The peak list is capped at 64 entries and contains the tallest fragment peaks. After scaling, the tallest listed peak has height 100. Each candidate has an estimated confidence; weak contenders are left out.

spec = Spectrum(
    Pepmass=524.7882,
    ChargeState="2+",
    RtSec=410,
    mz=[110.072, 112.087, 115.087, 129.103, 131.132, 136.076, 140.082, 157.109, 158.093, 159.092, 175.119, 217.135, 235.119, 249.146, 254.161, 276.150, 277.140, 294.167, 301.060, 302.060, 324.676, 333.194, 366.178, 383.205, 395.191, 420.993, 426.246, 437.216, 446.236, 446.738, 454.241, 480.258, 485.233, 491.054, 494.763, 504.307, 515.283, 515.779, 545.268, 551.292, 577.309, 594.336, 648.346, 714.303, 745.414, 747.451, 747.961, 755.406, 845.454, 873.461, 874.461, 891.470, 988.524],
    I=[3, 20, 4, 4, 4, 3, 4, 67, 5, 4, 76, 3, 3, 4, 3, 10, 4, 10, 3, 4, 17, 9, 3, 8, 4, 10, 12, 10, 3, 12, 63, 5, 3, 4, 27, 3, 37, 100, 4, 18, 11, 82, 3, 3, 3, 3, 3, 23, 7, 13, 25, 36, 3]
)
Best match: RPAEPPPQR picked at isotope +1, 90%; or RHPLPASDR, 5%
Formula: C45H74N16O13; Theoretical neutral mass: 1046.5621 Da; Bond coverage: 6 of 8
Peak labels, assuming the first: {"immonium R-NH3": 112.087, "y1-H2O": 157.109, "y1-NH3": 158.093, "y1": 175.119, "y4²⁺": 249.146, "b2": 254.161, "b5²⁺": 276.150, "b6²⁺": 324.676, "y3-NH3": 383.205, "internal PAEP": 395.191, "a4": 426.246, "b4-NH3": 437.216, "y8²⁺": 446.236, "y8²⁺ iso1": 446.738, "b4": 454.241, "y4-NH3": 480.258, "precursor-H2O²⁺": 515.283, "precursor-NH3²⁺": 515.779, "b5": 551.292, "y5-NH3": 577.309, "y5": 594.336, "b6": 648.346, "b8": 873.461, "b8 iso1": 874.461, "y8": 891.470}

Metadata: Sample: Frankia alni ACN14a. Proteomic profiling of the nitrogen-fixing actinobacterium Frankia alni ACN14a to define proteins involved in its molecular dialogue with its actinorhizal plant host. Experimental condition: strain: ACN14a. Digestion protease: trypsin. Instrument: Q Exactive.